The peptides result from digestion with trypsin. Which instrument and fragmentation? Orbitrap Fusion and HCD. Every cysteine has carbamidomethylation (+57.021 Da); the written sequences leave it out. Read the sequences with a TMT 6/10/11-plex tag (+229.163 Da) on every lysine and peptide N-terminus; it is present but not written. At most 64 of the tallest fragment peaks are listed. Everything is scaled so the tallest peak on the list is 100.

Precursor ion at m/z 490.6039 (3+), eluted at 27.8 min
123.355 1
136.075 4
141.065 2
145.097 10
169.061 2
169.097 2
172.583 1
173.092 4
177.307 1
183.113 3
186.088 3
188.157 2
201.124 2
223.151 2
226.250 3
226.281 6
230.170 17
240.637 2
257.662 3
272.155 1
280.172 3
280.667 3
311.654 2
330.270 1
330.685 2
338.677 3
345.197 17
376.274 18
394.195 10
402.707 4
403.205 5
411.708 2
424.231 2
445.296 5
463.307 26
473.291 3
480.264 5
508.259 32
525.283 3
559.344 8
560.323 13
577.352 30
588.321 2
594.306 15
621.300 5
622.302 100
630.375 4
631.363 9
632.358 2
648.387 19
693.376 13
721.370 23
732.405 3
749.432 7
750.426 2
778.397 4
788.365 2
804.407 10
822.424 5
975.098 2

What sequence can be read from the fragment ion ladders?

The precursor, m/z 490.6039 with charge state 3+, has neutral mass 1468.790 Da.

The y ions, taken from the C-terminus, build up from water plus a proton (19.018):
y1 376.274: +357.256 = K(+229.16)
y2 463.307: +87.033 = S
y3 577.352: +114.045 = N
y4 648.387: +71.035 = A
y5 749.432: +101.045 = T
The last y ion falls 720.37 short of MH+, which corresponds to a gap, left open

b series, read from the N-terminus, beginning at a proton (1.007):
b1 345.197: +344.190 = D with the terminal +229.16
b2 508.259: +163.062 = Y
b3 622.302: +114.043 = N
b4 721.370: +99.068 = V
b5 822.424: +101.054 = T

Sequence matched: DYNVTANSK (theoretical mass 1468.793 Da).

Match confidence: secure
Fragment matches:
136.08,Y immonium
145.10,internal TA-CO
173.09,internal TA
183.11,internal VT-H2O
186.09,internal AN
201.12,internal VT
223.15,y2-H2O++
230.17,whole tag
280.17,y3-H2O++
280.67,y3-NH3++
345.20,b1+
376.27,y1+
445.30,y2-H2O+
463.31,y2+
480.26,a2+
508.26,b2+
559.34,y3-H2O+
560.32,y3-NH3+
577.35,y3+
594.31,a3+
622.30,b3+
630.38,y4-H2O+
631.36,y4-NH3+
648.39,y4+
693.38,a4+
721.37,b4+
732.41,y5-NH3+
749.43,y5+
804.41,b5-H2O+
822.42,b5+